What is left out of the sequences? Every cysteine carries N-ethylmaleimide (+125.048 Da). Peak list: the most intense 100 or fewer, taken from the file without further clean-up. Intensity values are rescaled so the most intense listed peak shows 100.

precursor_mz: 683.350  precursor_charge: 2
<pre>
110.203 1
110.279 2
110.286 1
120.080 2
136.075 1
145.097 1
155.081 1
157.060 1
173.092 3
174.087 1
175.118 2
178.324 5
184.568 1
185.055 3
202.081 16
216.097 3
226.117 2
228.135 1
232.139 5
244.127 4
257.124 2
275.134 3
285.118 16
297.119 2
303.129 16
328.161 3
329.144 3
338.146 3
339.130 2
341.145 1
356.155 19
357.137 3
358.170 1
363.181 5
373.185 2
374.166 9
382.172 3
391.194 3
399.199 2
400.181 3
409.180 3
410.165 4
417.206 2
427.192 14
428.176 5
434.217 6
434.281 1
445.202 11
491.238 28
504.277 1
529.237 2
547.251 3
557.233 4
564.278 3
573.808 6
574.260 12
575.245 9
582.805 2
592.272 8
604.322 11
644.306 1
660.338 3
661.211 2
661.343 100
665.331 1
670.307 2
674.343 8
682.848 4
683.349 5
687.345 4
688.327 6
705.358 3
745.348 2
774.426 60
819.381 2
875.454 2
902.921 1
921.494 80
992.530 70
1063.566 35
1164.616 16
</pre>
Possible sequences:
1) SNTAAFIGLGAMGR, 0.99
Modifications: none
Share of listed intensity explained: 89%
Cleavages seen: 12 of 13
Observed mass: 1364.685 Da
Peak identities: y1+ at 175.12; y2+ at 232.14; y3+ at 363.18; y4+ at 434.22; y5+ at 491.24; y6+ at 604.32; y7+ at 661.34; y8+ at 774.43; y9+ at 921.49; y10+ at 992.53; y11+ at 1063.57; y12+ at 1164.62; b2+ at 202.08; b3+ at 303.13; b4+ at 374.17; b5+ at 445.20; b6+ at 592.27; b7+ at 705.36; b9+ at 875.45; y12-H2O++ at 573.81; b2-NH3+ at 185.06; b3-H2O+ at 285.12; b4-H2O+ at 356.16; b4-NH3+ at 357.14; b5-H2O+ at 427.19; b5-NH3+ at 428.18; b6-H2O+ at 574.26; b6-NH3+ at 575.25; b7-H2O+ at 687.35; b7-NH3+ at 688.33; b8-NH3+ at 745.35; a2+ at 174.09; a3+ at 275.13; a5+ at 417.21; a6+ at 564.28; parent-H2O++ at 674.34; parent++ at 683.35; internal TA-CO at 145.10; internal TA-H2O at 155.08; internal TA at 173.09; internal NT at 216.10; internal TAA-H2O at 226.12; internal GLG at 228.14; internal TAA at 244.13; internal NTAA at 358.17; internal TAAF at 391.19; Imm-F at 120.08

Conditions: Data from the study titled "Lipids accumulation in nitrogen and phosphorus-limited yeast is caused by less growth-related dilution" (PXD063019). Species in the dataset: Yarrowia lipolytica and Rhodotorula toruloides. Experimental condition: strain: IFO0880; material: cells; method: label-free data-dependent acquisition, Orbitrap Fusion Lumos. Protease: trypsin. Peptide fragmentation: HCD.